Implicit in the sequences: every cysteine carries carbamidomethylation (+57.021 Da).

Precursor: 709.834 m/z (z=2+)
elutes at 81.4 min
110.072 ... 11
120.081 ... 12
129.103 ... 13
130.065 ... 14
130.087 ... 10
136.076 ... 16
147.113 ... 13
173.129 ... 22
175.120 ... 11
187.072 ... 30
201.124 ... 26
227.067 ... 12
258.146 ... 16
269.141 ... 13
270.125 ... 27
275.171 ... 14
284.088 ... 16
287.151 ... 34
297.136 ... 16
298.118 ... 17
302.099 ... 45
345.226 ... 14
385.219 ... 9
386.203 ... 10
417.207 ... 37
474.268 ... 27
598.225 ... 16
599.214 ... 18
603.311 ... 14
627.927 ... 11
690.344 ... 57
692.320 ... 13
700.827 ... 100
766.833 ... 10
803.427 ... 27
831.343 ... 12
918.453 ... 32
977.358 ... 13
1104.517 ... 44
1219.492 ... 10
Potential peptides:
  QWGEDLSEAQQK (0.99)
Molecular formula: C60H91N17O23; Cleavages seen: 8 of 11; Protein match: Probable polypeptide N-acetylgalactosaminyltransferase 8 (GALNT8, Q9NY28); Location: 127-138; Organism: Homo sapiens; Precursor neutral mass: 1417.653 Da
Peak assignments: y_1-H2O 129.10; y_1-NH3 130.09; y_1 147.11; internal LS-CO 173.13; internal GE 187.07; internal LS 201.12; y_2-NH3 258.15; y_2 275.17; internal GED-H2O 284.09; a_2 287.15; b_2-H2O 297.14; b_2-NH3 298.12; internal GED 302.10; y_3-H2O 385.22; y_3-NH3 386.20; y_4 474.27; b_5-H2O 598.23; b_5-NH3 599.21; y_5 603.31; y_6 690.34; p-H2O++ 700.83; y_7 803.43; y_8 918.45; y_10 1104.52

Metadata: The material is from Homo sapiens. Sample conditions: material: colorectal tissue, microdissected cells (FFPE); clinical group: adenoma. Digestion enzyme: trypsin. Fragment ions were generated by HCD.